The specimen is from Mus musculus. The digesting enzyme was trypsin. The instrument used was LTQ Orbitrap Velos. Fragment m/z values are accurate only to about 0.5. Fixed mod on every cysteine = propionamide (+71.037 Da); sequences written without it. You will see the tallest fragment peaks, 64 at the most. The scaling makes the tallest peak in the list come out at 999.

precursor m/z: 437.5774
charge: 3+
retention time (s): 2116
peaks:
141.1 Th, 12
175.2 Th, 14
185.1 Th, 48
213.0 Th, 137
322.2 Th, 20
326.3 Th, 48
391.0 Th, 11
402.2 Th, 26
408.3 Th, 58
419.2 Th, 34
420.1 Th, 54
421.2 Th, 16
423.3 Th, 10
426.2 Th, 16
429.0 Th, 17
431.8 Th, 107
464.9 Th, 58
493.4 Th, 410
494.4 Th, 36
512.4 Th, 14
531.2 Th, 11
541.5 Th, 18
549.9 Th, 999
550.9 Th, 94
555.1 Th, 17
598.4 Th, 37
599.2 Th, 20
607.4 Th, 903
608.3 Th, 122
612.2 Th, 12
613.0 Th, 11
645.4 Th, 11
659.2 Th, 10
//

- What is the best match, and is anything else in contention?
  PDLGLRQENIR, very high, 99%

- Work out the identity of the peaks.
  185.1	a2
213.0	b2
326.3	b3
402.2	y3
408.3	y6(2+)
431.8	prec-H2O(3+)
464.9	y7(2+)
493.4	y8(2+)
549.9	y9(2+)
598.4	y10-H2O(2+)
607.4	y10(2+)

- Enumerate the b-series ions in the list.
  b2 and b3.